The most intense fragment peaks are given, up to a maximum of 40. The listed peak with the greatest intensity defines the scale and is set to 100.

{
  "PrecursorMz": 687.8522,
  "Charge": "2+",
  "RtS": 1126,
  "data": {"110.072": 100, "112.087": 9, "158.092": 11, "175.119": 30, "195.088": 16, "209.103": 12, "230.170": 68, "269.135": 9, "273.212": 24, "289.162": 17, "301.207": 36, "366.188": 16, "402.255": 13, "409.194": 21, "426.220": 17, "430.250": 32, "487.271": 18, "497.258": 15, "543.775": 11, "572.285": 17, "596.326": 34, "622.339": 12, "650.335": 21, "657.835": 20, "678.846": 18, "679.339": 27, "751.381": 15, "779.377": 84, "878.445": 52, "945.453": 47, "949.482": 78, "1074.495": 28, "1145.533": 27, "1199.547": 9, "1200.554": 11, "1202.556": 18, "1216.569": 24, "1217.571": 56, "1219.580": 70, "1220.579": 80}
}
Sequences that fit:
#1 (+229.16)-AEGYEVAHGGR | 99%
PTMs: a TMT 6/10/11-plex tag on the N-terminus; Elemental formula: C56[13C]4H92N17[15N]O19; Calculated monoisotopic mass: 1373.6891 Da; Error: +0.6 ppm; Intensity explained: 72%; Bonds covered: 10 of 10; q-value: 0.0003; Precursor neutral mass: 1373.690 Da; Residues whose order the peaks leave open: none
Fragment matches: 110.072 imm. H, 779.377 b5+, 949.482 b7+, 230.170 cleaved tag, 878.445 b6+, 945.453 y9+, 301.207 b1+, 596.326 y6+, 430.250 b2+, 175.119 y1+, 1074.495 y10+, 679.339 precursor-NH3++, 273.212 a1+, 650.335 b4+, 409.194 y4-NH3+, 487.271 b3+, 678.846 precursor-H2O++, 289.162 y3+, 426.220 y4+, 572.285 b9++, 195.088 internal HG, 497.258 y5+, 751.381 a5+, 402.255 a2+, 209.103 internal AH, 622.339 a4+, 158.092 y1-NH3+, 543.775 b8++, 112.087 imm. R-NH3

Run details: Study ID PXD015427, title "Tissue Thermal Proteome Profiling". Species sampled: Rattus norvegicus. The sample was digested using trypsin. Peptides were fragmented with HCD and the spectra were recorded on Q Exactive.